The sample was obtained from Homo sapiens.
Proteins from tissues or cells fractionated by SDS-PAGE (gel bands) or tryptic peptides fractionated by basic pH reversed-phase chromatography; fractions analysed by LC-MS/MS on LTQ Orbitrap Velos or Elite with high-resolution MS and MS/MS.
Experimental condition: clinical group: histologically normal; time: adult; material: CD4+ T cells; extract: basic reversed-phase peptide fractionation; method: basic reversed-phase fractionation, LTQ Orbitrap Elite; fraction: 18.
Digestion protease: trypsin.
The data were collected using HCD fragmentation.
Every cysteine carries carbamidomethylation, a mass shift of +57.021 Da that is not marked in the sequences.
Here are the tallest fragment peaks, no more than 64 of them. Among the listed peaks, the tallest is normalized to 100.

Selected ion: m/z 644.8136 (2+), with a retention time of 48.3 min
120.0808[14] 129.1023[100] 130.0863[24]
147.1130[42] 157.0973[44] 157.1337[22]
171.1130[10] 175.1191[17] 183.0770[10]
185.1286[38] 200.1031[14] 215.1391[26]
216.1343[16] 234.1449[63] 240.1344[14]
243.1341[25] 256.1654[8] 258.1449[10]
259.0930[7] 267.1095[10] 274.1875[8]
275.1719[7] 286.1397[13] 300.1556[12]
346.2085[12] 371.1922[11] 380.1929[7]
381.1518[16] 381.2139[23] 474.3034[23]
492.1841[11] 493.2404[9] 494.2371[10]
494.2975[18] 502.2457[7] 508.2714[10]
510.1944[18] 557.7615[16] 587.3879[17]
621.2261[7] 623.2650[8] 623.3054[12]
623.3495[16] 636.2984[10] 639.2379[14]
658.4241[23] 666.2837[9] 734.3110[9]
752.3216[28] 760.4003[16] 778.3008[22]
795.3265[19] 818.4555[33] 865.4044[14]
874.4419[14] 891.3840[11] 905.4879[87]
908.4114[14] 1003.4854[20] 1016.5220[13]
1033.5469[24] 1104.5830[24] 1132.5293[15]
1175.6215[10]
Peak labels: 147.11 [y1 +K]; 234.14 [y2 +S]; 381.21 [y3 +F]; 494.30 [y4 +L]; 760.40 [y6 +HE]; 874.44 [y7 +N]; 1003.49 [y8 +E]; 502.25 [y8(2+)]; 1132.53 [y9 +E]; 157.10 [b1 +[Carbamyl]-L]; 286.14 [b2 +E]; 666.28 [b5 +ENH]; 795.33 [b6 +E]; 908.41 [b7 +L]; 130.09 [y1-17]; 216.13 [y2-18]; 493.24 [y8-18(2+)]; 557.76 [y9-18(2+)]; 778.30 [b6-17]; 891.38 [b7-17]; 129.10 [a1]; 258.14 [a2]; 636.30 [parent-17(2+)]; 215.14 [int EL-28]; 243.13 [int EL]; 259.09 [int EE]; 267.11 [int HE]; 380.19 [int HEL]; 381.15 [int ENH]; 494.24 [int NHEL]; 510.19 [int EENH]; 120.08 [imm. F]
Putative peptide: [Carbamyl]-LEENHELFSK [99%]
Chemical formula: C56H85N15O20 | Calculated mass: 1287.6095 Da | Mass error: +2.4 ppm | Taxon: Homo sapiens | Neutral mass: 1287.613 Da | Residues the ladder does not order: none